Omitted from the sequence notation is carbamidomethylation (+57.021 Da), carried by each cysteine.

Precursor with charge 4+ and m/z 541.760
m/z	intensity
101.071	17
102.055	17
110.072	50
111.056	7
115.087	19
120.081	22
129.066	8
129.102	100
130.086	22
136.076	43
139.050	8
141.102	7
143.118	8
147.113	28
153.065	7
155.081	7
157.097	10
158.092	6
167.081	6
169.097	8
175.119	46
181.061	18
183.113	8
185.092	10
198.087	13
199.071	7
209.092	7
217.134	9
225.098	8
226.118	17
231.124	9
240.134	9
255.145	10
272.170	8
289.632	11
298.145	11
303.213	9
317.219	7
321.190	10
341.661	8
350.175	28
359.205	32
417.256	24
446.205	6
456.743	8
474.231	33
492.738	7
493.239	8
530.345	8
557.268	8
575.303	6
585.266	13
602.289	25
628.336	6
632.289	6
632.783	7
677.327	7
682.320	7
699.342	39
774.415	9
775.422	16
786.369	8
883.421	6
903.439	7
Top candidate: KTEM(ox)DKSPFNSPSPQDSPR
Probability: 0.90
Formula: C90H142N26O34S
Monoisotopic mass: 2162.9902 Da
Matched intensity: 36%
Backbone bonds with an ion: 8 of 18
Organism: Homo sapiens
Precursor neutral mass: 2163.011 Da
Residues the ladder does not order: K1-S11
Matched peaks: 175.119 (y1), 272.170 (y2), 359.205 (y3), 474.231 (y4), 602.289 (y5), 699.342 (y6), 350.175 (y6^2), 786.369 (y7), 883.421 (y8), 158.092 (y1-NH3), 255.145 (y2-NH3), 585.266 (y5-NH3), 682.320 (y6-NH3), 341.661 (y6-NH3^2), 632.289 (b11-H2O^2), 632.783 (b11-NH3^2), 446.205 (SPFN internal), 101.071 (imm(Q)), 102.055 (imm(E)), 120.081 (imm(F))

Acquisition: Sample source (organism): Homo sapiens. Conditions of this sample: strain: HUVEC (primary human umbilical vein endothelial cells); material: endothelial cells; treatment: interleukin 1-beta; extract: nuclear protein fraction; method: label-free DDA, Q Exactive. Enzyme used for proteolysis: trypsin. These are HCD spectra.